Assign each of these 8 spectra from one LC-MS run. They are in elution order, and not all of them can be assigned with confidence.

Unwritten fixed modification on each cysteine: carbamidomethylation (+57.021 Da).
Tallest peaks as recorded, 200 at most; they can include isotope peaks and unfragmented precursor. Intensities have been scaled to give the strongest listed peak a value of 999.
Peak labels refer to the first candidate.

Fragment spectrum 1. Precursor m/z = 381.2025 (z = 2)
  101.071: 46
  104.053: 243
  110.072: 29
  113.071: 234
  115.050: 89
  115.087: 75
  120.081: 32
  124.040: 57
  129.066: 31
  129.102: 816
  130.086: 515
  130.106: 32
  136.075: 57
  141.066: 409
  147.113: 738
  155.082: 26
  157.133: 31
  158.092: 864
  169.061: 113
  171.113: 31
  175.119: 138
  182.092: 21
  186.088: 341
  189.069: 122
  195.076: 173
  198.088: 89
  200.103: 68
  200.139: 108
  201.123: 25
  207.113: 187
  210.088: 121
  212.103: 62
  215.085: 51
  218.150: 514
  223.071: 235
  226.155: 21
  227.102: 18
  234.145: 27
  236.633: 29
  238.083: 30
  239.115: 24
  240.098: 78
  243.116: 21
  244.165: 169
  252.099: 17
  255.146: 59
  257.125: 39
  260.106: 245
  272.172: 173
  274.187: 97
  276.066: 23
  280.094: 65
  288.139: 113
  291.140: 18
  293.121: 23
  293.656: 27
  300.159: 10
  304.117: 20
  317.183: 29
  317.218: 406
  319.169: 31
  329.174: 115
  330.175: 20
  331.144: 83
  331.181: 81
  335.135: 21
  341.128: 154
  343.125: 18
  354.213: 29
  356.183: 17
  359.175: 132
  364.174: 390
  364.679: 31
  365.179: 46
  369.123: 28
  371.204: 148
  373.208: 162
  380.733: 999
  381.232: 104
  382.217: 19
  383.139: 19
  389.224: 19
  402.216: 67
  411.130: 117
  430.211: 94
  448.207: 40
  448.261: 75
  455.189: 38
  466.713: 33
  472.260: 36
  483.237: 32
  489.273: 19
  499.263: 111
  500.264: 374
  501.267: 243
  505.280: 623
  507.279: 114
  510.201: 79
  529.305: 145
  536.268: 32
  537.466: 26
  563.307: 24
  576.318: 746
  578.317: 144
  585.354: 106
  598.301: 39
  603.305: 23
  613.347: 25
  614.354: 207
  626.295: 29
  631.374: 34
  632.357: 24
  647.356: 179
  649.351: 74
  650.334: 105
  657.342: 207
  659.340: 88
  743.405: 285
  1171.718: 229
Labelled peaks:
- 104.053: imm(M)
- 129.102: y1-H2O+
- 130.086: y1-NH3+
- 130.106: y1-H2O+ 13C
- 147.113: y1+
- 158.092: a2+
- 169.061: b2-NH3+
- 186.088: b2+
- 200.103: int AAG
- 200.139: y2-H2O+
- 201.123: y2-NH3+
- 218.150: y2+
- 239.115: b3-H2O+
- 240.098: b3-NH3+
- 257.125: b3+
- 260.106: int AGM
- 288.139: int GMV
- 317.218: y3+
- 331.144: int AAGM
- 359.175: int AGMV
- 448.261: y4+
- 505.280: y5+
- 576.318: y6+
- 647.356: y7+
Candidate peptides:
* NAAGMVAK [0.99]
Observed mass: 760.390 Da
Residues the ladder does not order: none

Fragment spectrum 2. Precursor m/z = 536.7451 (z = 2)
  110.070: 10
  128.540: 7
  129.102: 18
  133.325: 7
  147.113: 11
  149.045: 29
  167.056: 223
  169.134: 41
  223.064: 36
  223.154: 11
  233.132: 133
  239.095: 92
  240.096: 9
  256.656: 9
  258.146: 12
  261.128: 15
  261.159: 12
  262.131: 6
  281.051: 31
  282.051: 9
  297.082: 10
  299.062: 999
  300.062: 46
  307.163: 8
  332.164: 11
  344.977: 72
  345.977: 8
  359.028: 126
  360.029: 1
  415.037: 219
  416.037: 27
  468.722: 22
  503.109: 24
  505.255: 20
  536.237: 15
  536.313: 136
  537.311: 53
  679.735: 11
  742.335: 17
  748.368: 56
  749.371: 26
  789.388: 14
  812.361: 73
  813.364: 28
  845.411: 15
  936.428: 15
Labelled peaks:
- 129.102: y1-H2O+
- 147.113: y1+
- 233.132: a2+
- 261.128: b2+
- 262.131: b2+ 13C
- 332.164: b3+
- 748.368: y7-CH4SO+
- 749.371: y7-CH4SO+ 13C
- 812.361: y7+
- 813.364: y7+ 13C
Candidate peptides:
* M[Oxidation]IATM[Oxidation]QSMK [0.55]
* M[Oxidation]IATMQSM[Oxidation]K [0.35]
The doubt is over which residue is modified.
Observed mass: 1071.476 Da

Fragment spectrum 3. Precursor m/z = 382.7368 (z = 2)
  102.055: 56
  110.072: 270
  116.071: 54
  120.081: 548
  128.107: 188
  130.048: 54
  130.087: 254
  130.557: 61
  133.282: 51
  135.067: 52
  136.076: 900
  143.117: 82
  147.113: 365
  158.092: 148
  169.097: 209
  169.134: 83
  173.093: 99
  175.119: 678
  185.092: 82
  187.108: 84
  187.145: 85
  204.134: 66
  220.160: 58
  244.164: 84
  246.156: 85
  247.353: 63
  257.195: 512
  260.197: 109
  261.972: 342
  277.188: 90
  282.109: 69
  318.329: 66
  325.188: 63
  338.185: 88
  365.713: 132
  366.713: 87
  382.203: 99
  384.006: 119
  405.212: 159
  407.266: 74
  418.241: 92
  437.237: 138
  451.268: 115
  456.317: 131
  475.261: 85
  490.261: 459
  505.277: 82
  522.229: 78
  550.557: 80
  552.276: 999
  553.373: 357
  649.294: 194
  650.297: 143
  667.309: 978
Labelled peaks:
- 130.087: y1-NH3+
- 147.113: y1+
- 260.197: y2+
- 277.188: y5++
- 456.317: y4+
- 505.277: b5+
- 553.373: y5+
Candidate peptides:
* NPPPVIK [0.85]
Observed mass: 763.459 Da
Residues the ladder does not order: N1-P2, P4-V5

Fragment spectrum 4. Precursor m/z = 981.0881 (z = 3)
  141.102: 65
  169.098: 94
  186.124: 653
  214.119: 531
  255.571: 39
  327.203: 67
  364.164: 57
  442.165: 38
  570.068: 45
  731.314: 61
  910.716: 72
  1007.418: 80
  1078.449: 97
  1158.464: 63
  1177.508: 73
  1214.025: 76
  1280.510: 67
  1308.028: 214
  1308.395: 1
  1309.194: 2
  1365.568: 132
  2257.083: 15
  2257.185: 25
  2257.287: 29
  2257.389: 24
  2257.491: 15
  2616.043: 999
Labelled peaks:
- 186.124: a2+
- 214.119: b2+
- 327.203: b3+
- 364.164: y3+
- 1007.418: y9+
- 1177.508: y11+
- 1308.028: y23++
Candidate peptides:
* NVIGDQCDQCRPGTYGLSAQNQDGCK [0.60]
Observed mass: 2940.242 Da

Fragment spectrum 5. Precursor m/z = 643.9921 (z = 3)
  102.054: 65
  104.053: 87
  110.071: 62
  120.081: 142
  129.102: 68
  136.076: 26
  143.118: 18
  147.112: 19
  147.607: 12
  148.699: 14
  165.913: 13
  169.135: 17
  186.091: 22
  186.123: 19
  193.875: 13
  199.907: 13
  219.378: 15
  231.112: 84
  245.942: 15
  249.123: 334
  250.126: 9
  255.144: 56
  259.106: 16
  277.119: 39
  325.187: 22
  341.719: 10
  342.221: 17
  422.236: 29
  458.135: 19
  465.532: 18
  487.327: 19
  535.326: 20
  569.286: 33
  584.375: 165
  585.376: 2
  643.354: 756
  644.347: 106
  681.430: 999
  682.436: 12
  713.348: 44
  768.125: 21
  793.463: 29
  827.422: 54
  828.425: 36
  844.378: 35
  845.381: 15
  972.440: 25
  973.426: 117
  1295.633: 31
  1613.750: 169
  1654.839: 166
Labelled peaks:
- 102.054: a1+
- 104.053: imm(M)
- 120.081: imm(F)
- 129.102: y1-H2O+
- 147.112: y1+
- 249.123: a2+
- 250.126: a2+ 13C
- 259.106: b2-H2O+
- 277.119: b2+
- 325.187: int PVQ
- 422.236: int PPVQ
- 487.327: y4+
- 535.326: int PPVQL
- 584.375: y5+
- 585.376: y5+ 13C
- 681.430: y6+
- 682.436: y6+ 13C
- 827.422: y15++
- 972.440: b9-NH3+
Candidate peptides:
* EFPDKDLSGMEPPVQLK [0.90]
Observed mass: 1928.954 Da
Residues the ladder does not order: E1-F2, P3-E11, V14-L16

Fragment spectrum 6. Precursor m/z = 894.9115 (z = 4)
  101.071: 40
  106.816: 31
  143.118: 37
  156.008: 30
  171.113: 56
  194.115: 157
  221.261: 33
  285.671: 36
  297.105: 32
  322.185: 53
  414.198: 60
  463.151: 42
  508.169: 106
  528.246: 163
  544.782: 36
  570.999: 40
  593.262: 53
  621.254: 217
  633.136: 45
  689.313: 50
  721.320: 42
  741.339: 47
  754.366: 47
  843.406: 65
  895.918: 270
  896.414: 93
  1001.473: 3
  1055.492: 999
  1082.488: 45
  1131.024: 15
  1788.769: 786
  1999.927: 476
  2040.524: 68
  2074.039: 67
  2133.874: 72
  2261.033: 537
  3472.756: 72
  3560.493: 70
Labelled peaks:
- 101.071: imm(Q)
- 143.118: a2+
- 171.113: b2+
- 414.198: b4+
- 741.339: b7+
- 754.366: y18+++
- 1055.492: b10+
- 1131.024: y18++
- 2261.033: y18+
Candidate peptides:
* VAQDPTEVTNM[Oxidation]NPYSFYDELQDKSELDKQR [0.60]
Observed mass: 3575.617 Da

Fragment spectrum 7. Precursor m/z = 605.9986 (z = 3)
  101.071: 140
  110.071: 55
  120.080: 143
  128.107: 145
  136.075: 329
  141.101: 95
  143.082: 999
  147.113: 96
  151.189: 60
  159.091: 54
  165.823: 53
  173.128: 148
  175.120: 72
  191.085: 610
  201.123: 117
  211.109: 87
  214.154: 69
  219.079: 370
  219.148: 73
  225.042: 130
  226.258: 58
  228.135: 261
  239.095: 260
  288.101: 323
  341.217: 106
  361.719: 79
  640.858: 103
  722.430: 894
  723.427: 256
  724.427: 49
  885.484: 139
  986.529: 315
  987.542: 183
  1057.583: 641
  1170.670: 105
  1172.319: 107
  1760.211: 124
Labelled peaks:
- 101.071: imm(Q)
- 110.071: imm(H)
- 136.075: imm(Y)
- 173.128: int SI-CO
- 175.120: y1+
- 191.085: a2+
- 201.123: int SI
- 219.079: b2+
- 228.135: int VQ
- 288.101: b3-H2O+
- 341.217: int IVQ
- 361.719: y6++
- 640.858: y11-H2O++
- 722.430: y6+
- 723.427: y6+ 13C
- 724.427: y6+ 13C2
- 885.484: y7+
- 986.529: y8+
- 1057.583: y9+
- 1170.670: y10+
Candidate peptides:
* SMSIVQLATYPSHLIR [0.90]
Observed mass: 1814.974 Da
Residues the ladder does not order: S1-M2, S3-Q6, P11-I15

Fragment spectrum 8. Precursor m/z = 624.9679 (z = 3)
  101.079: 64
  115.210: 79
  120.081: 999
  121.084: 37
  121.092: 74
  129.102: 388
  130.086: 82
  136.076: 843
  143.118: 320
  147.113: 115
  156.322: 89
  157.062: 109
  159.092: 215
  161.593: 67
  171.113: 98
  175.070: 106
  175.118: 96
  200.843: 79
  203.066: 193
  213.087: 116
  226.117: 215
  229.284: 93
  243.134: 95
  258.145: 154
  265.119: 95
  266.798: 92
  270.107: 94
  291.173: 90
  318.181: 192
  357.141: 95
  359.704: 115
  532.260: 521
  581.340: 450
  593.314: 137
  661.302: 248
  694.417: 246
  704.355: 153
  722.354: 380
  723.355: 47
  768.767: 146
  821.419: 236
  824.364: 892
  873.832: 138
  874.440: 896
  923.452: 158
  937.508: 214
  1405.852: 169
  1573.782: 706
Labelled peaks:
- 120.081: imm(F)
- 121.084: imm(F) 13C
- 136.076: imm(Y)
- 143.118: a2+
- 159.092: imm(W)
- 171.113: b2+
- 175.118: y1+
- 213.087: int PD
- 270.107: int PDG
- 318.181: b3+
- 357.141: int PDGS
- 532.260: y4+
- 661.302: y5+
- 824.364: y6+
Candidate peptides:
* GIFIYPDGSVYEGNWR [0.90]
Observed mass: 1871.882 Da
Residues the ladder does not order: G1-I2, I4-V10, G13-W15

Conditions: The biological source of the sample is Drosophila melanogaster. Enzymatic digestion was performed using trypsin. Acquisition instrument: Q Exactive.